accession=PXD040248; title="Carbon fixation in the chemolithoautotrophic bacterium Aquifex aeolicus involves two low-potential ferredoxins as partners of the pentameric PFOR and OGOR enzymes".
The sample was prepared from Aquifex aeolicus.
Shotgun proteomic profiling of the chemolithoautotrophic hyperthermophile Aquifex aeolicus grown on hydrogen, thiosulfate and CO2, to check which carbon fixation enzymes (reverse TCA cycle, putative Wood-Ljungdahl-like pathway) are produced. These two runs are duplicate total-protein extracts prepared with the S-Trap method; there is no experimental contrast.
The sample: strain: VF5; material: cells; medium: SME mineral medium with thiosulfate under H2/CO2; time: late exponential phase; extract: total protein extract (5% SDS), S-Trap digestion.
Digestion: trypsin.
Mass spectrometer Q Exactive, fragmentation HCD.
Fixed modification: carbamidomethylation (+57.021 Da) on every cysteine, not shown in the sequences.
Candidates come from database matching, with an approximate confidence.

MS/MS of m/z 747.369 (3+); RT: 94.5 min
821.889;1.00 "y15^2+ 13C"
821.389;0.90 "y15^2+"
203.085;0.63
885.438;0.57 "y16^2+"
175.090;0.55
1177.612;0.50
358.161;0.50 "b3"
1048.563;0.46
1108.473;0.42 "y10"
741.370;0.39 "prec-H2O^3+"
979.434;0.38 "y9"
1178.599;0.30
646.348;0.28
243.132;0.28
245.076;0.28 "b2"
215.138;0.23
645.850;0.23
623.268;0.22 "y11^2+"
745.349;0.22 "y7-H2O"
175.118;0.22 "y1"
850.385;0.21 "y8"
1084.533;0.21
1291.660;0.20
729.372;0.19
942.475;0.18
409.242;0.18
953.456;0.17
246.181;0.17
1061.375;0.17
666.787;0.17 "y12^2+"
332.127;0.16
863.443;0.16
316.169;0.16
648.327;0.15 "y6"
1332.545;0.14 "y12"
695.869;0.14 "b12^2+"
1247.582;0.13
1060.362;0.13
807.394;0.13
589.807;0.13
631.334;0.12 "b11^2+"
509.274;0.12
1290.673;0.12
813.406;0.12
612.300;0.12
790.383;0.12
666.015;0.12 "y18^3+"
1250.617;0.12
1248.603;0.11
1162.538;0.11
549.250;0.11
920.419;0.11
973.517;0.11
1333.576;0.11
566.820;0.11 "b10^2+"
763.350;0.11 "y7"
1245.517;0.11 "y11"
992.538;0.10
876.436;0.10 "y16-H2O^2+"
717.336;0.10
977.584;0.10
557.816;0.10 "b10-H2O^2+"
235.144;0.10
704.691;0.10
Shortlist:
1) EDLIKPLVSHEESDSASLDR, probability 0.90
Modified residues: none
Chemical formula: C94H154N26O37
Calculated mass: 2239.0968 Da
Bond coverage: 12 of 19
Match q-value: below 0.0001
Taxon: Aquifex aeolicus
Precursor neutral mass: 2239.085 Da
Apparently also in the isolation window: AMIEGKDPLEYVK (2+, m/z 746.89): 203.085 = b2 | 246.181 = y2 | 316.169 = b3 | 409.242 = y3 | 863.443 = y7 | 1048.563 = y9 | 1084.533 = b10 | 1177.612 = y10